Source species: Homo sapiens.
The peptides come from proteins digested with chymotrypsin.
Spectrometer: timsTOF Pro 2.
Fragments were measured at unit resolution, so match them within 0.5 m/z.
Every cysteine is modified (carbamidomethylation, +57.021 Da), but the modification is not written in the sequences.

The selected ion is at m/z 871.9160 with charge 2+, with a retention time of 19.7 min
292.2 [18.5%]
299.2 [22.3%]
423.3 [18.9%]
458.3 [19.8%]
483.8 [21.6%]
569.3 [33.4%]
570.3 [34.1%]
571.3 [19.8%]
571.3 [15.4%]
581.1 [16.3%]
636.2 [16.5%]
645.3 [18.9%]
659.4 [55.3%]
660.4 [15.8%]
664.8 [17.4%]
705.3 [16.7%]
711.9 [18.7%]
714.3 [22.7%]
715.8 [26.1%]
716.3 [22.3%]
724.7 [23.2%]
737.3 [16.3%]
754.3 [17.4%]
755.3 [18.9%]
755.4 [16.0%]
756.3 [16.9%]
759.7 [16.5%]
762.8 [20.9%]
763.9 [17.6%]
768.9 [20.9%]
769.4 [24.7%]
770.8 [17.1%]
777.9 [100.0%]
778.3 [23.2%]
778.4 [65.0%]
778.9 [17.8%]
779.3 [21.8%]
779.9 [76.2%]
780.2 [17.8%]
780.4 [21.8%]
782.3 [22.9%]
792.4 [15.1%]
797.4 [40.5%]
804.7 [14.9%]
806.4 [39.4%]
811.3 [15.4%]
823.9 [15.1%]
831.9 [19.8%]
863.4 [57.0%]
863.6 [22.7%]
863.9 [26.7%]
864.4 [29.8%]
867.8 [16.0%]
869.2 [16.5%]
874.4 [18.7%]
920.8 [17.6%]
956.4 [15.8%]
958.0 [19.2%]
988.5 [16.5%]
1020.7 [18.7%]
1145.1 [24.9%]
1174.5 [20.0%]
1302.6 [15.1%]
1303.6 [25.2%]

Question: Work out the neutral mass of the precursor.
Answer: The m/z less the proton mass (1.00728), all multiplied by 2, is 1741.817 Da.

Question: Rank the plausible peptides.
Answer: ALQQQADEAEDRAQGL, probability 99%

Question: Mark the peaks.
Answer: 299.2 (y3-H2O); 423.3 (b4-H2O); 569.3 (b5); 659.4 (y6); 660.4 (y6 iso1); 715.8 (y13++); 737.3 (b7-H2O); 755.3 (b7); 777.9 (b14++); 779.9 (y14++); 806.4 (b15++); 988.5 (y9); 1174.5 (y11); 1302.6 (y12)